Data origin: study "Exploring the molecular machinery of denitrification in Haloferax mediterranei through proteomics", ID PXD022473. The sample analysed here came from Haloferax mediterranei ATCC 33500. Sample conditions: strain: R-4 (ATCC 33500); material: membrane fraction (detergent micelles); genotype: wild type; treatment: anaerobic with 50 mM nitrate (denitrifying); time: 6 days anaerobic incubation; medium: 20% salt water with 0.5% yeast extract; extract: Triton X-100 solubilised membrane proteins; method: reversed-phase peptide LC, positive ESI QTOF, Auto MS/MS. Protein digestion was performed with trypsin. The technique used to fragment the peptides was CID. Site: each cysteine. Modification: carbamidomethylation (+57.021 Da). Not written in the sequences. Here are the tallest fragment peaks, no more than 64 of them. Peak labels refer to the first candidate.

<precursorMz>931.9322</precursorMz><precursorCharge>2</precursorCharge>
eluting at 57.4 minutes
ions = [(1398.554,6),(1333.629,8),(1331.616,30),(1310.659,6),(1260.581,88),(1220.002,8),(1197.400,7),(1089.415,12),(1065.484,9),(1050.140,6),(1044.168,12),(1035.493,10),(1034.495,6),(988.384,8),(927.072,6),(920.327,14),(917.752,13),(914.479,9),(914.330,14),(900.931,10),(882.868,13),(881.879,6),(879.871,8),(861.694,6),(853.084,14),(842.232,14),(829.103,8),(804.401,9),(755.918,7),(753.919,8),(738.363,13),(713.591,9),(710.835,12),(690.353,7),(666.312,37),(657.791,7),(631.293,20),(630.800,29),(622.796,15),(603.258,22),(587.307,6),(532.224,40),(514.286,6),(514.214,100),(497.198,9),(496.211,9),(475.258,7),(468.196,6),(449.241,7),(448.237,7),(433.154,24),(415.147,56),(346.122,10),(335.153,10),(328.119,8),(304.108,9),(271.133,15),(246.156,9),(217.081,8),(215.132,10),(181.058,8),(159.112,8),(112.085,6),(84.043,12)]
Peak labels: [(335.153, "y2+"), (448.237, "y3+"), (690.353, "y5+"), (804.401, "y6+"), (1034.495, "y8+"), (1260.581, "y10+"), (630.800, "y10++"), (1331.616, "y11+"), (666.312, "y11++"), (217.081, "b2+"), (346.122, "b3+"), (433.154, "b4+"), (532.224, "b5+"), (603.258, "b6+"), (657.791, "y11-NH3++"), (415.147, "b4-H2O+"), (514.214, "b5-H2O+"), (84.043, "imm(E-H2O)"), (112.085, "imm(R-NH3)")]
Proposed sequence: (ac)-SSESVAPETENIELCR (99%)
PTMs: acetylation on the N-terminus | Chemical formula: C75H123N21O32S | Monoisotopic mass: 1861.8364 Da | Source protein: Ester cyclase (HFX_2752, I3R869) | Location: 2-17 | Taxon: Haloferax mediterranei